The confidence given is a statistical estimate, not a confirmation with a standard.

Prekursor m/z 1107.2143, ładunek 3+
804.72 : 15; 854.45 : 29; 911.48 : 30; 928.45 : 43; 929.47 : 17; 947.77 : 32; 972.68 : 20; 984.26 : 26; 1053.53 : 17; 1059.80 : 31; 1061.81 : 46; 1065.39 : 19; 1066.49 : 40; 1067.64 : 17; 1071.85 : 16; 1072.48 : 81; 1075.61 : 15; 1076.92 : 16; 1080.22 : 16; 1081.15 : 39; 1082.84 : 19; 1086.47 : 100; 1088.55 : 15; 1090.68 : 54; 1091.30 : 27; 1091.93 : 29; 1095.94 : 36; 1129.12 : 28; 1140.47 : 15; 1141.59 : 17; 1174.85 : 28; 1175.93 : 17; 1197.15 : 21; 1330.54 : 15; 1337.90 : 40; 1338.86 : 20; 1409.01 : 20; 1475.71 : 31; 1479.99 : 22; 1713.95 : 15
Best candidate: (+57.02)-QREEQAEPDGTEVADKAAYLTSLNSADLLK, probability 0.20 / QRE(+57.02)EQAEPDGTEVADKAAYLTSLNSADLLK, probability 0.05 / QREE(+57.02)QAEPDGTEVADKAAYLTSLNSADLLK, probability 0.05 / QREEQAE(+57.02)PDGTEVADKAAYLTSLNSADLLK, probability 0.05
Peak labels (top candidate):
804.72 : 15 "y15^2+"; 854.45 : 29 "b23^3+"; 911.48 : 30 "none"; 928.45 : 43 "b7"; 929.47 : 17 "b7 M+1"; 947.77 : 32 "none"; 972.68 : 20 "none"; 984.26 : 26 "none"; 1053.53 : 17 "none"; 1059.80 : 31 "none"; 1061.81 : 46 "y10"; 1065.39 : 19 "none"; 1066.49 : 40 "none"; 1067.64 : 17 "none"; 1071.85 : 16 "none"; 1072.48 : 81 "none"; 1075.61 : 15 "none"; 1076.92 : 16 "none"; 1080.22 : 16 "none"; 1081.15 : 39 "none"; 1082.84 : 19 "none"; 1086.47 : 100 "none"; 1088.55 : 15 "none"; 1090.68 : 54 "y21^2+"; 1091.30 : 27 "none"; 1091.93 : 29 "none"; 1095.94 : 36 "none"; 1129.12 : 28 "none"; 1140.47 : 15 "b9"; 1141.59 : 17 "none"; 1174.85 : 28 "y11"; 1175.93 : 17 "y11 M+1"; 1197.15 : 21 "none"; 1330.54 : 15 "none"; 1337.90 : 40 "y12"; 1338.86 : 20 "y12 M+1"; 1409.01 : 20 "y13"; 1475.71 : 31 "none"; 1479.99 : 22 "y14"; 1713.95 : 15 "none"

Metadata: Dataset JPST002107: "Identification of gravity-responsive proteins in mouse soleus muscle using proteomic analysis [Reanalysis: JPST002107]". Species sampled: Mus musculus. Conditions of this sample: strain: C57BL/6J; material: soleus muscle; treatment: hindlimb unloading. Cleavage enzyme: trypsin. The instrument used was LTQ Orbitrap Elite. Fragment masses are of low resolution, good to about 0.5 m/z.